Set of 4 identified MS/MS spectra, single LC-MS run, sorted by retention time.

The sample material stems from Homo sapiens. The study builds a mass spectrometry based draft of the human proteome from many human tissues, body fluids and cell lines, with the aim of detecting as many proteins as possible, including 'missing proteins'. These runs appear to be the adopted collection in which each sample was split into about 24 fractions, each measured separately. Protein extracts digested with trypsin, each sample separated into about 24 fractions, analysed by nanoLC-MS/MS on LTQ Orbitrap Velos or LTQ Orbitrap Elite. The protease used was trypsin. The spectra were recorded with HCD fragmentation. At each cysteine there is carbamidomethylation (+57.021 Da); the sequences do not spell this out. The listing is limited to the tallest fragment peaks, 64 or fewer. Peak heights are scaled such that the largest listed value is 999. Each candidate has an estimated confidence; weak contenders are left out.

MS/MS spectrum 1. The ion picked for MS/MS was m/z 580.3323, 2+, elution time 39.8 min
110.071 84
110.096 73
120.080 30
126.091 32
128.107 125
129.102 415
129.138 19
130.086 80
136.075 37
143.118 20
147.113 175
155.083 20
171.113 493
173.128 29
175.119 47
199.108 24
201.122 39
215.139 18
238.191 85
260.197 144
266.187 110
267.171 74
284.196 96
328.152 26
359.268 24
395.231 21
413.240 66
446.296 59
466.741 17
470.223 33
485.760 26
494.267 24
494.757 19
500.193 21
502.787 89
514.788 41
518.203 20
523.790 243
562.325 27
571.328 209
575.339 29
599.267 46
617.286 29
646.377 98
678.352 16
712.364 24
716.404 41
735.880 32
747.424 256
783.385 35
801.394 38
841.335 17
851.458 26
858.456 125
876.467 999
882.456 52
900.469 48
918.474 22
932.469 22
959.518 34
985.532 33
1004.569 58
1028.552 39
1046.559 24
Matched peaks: 147.113 [y1], 260.197 [y2], 359.268 [y3], 446.296 [y4], 575.339 [y5], 646.377 [y6], 747.424 [y7], 876.467 [y8], 1004.569 [y9], 502.787 [y9²⁺], 284.196 [b2], 413.240 [b3], 801.394 [b7], 900.469 [b8], 129.102 [y1-H2O], 130.086 [y1-NH3], 858.456 [y8-H2O], 494.267 [y9-NH3²⁺], 266.187 [b2-H2O], 267.171 [b2-NH3], 395.231 [b3-H2O], 783.385 [b7-H2O], 882.456 [b8-H2O], 128.107 [a1], 571.328 [parent-H2O²⁺]
Best hit: [Acetyl]-LKETAESVLK, almost certain
Modified residues: acetylation on the N-terminus | Chemical formula: C51H90N12O18 | Cleavages seen: 9 of 9 | Neutral mass: 1158.650 Da

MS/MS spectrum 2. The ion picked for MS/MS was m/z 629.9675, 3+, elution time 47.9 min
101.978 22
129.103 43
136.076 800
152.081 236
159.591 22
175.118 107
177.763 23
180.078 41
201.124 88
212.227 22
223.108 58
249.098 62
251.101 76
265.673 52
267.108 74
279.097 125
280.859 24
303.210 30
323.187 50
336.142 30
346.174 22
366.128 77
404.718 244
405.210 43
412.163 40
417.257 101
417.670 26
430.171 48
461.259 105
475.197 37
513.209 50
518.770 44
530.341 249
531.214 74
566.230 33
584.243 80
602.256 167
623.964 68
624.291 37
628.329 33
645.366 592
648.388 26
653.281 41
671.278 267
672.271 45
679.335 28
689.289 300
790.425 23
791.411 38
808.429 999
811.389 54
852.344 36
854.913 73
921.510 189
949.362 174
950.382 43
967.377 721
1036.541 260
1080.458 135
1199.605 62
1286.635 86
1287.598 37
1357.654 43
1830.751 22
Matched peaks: 175.118 [y1], 303.210 [y2], 417.257 [y3], 530.341 [y4], 265.673 [y4²⁺], 645.366 [y5], 323.187 [y5²⁺], 808.429 [y6], 404.718 [y6²⁺], 921.510 [y7], 461.259 [y7²⁺], 1036.541 [y8], 518.770 [y8²⁺], 1199.605 [y9], 1286.635 [y10], 1357.654 [y11], 679.335 [y11²⁺], 811.389 [y13²⁺], 854.913 [y14²⁺], 180.078 [b1], 267.108 [b2], 430.171 [b3], 531.214 [b4], 602.256 [b5], 689.289 [b6], 852.344 [b7], 967.377 [b8], 1080.458 [b9], 790.425 [y6-H2O], 791.411 [y6-NH3], 249.098 [b2-H2O], 412.163 [b3-H2O], 513.209 [b4-H2O], 584.243 [b5-H2O], 671.278 [b6-H2O], 336.142 [b6-H2O²⁺], 417.670 [b7-H2O²⁺], 949.362 [b8-H2O], 152.081 [a1], 623.964 [parent-H2O³⁺], 624.291 [parent-NH3³⁺], 223.108 [int. SY-CO], 251.101 [int. SY], 279.097 [int. YD], 366.128 [int. SYD], 136.076 [imm. Y]
Best hit: [Acetyl]-HSYTASYDIYDLNKR, almost certain
Modified residues: acetylation on the N-terminus | Chemical formula: C84H122N22O28 | Cleavages seen: 14 of 14 | Neutral mass: 1886.881 Da

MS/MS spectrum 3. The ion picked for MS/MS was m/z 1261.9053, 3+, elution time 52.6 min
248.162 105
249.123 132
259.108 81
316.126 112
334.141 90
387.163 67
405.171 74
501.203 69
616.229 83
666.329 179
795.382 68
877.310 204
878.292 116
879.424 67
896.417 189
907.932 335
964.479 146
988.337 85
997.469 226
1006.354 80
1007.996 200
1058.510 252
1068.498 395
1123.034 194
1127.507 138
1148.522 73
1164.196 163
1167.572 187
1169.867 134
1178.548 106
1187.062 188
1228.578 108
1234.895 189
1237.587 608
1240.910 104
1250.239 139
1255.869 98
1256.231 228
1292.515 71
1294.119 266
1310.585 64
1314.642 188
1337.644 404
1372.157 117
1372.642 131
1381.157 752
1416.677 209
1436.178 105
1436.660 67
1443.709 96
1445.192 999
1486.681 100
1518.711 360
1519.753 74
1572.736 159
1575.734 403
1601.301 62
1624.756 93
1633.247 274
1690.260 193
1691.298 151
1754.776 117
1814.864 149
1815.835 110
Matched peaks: 248.162 [y2], 666.329 [y6], 795.382 [y7], 896.417 [y8], 997.469 [y9], 1068.498 [y10], 1167.572 [y11], 1314.642 [y12], 1572.736 [y14], 879.424 [y16²⁺], 1814.864 [y17], 907.932 [y17²⁺], 964.479 [y18²⁺], 1007.996 [y19²⁺], 1058.510 [y20²⁺], 1123.034 [y21²⁺], 1187.062 [y22²⁺], 1237.587 [y23²⁺], 1294.119 [y24²⁺], 1337.644 [y25²⁺], 1381.157 [y26²⁺], 1416.677 [y27²⁺], 1445.192 [y28²⁺], 1518.711 [y29²⁺], 1575.734 [y30²⁺], 1633.247 [y31²⁺], 1690.260 [y32²⁺], 1169.867 [y34³⁺], 334.141 [b3], 405.171 [b4], 1178.548 [y22-NH3²⁺], 1228.578 [y23-H2O²⁺], 1372.157 [y26-H2O²⁺], 1372.642 [y26-NH3²⁺], 1436.178 [y28-H2O²⁺], 1436.660 [y28-NH3²⁺], 1624.756 [y31-NH3²⁺], 259.108 [b2-H2O], 316.126 [b3-H2O], 387.163 [b4-H2O], 501.203 [b5-H2O], 616.229 [b6-H2O], 877.310 [b8-H2O], 878.292 [b8-NH3], 1006.354 [b10-NH3], 1292.515 [b13-H2O], 1486.681 [b29-NH3²⁺], 249.123 [a2], 1256.231 [parent-NH3³⁺]
Best hit: EFGANDNM[Oxidation]GASSITQETSLGGKEEFVATTESTTETK, almost certain
Modified residues: oxidation on M8 | Chemical formula: C156H247N41O66S | Cleavages seen: 28 of 35 | Neutral mass: 3782.694 Da

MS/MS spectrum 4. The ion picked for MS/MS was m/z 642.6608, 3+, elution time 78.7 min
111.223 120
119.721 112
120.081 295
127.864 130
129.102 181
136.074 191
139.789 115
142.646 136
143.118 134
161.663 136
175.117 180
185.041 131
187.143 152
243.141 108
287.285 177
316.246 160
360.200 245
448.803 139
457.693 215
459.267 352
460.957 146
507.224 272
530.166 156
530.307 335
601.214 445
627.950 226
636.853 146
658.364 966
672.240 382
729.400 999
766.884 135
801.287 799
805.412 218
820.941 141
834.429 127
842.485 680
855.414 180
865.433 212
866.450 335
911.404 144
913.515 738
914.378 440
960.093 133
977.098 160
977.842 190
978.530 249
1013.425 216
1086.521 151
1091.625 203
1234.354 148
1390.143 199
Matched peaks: 175.117 [y1], 360.200 [y3], 459.267 [y4], 530.307 [y5], 658.364 [y6], 729.400 [y7], 842.485 [y8], 913.515 [y9], 820.941 [y16²⁺], 530.166 [b4], 601.214 [b5], 672.240 [b6], 801.287 [b7], 914.378 [b8], 1013.425 [b9]
Best hit: [Acetyl]-NEEDAAELVALAQAVNAR, highly likely
Modified residues: acetylation on the N-terminus | Chemical formula: C80H132N24O31 | Cleavages seen: 14 of 17 | Neutral mass: 1924.961 Da